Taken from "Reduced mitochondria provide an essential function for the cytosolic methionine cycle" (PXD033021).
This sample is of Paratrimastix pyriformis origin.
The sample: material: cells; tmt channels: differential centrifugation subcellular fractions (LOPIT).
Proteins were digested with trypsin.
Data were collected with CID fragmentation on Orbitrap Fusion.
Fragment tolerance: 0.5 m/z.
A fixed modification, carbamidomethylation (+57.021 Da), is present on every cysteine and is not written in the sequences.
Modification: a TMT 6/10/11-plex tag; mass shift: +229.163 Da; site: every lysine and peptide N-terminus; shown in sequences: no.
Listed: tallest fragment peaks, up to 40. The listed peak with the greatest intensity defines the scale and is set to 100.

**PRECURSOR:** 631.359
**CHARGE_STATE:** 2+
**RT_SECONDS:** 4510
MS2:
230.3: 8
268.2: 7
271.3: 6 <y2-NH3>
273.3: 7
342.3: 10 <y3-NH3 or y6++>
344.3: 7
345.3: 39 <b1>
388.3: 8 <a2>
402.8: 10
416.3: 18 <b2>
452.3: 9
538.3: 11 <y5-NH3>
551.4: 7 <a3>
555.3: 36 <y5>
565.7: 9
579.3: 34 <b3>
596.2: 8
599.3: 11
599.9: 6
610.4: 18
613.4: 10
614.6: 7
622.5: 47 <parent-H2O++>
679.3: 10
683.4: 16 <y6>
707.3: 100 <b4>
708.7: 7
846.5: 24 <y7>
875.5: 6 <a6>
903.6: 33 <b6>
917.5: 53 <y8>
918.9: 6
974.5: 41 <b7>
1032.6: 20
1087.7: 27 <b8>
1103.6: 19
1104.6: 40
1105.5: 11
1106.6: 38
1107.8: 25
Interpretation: DAYQPVALR
Probability: 99%
Could also be: none close
Chemical formula: C54[13C]4H93N14[15N]O16
Share of listed intensity explained: 64%
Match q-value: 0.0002
Source protein: Dynein-1-alpha heavy chain (PAPYR_6141, A0ABQ8UIC2)
Location: 3893-3901
Residues whose order the peaks leave open: P5-V6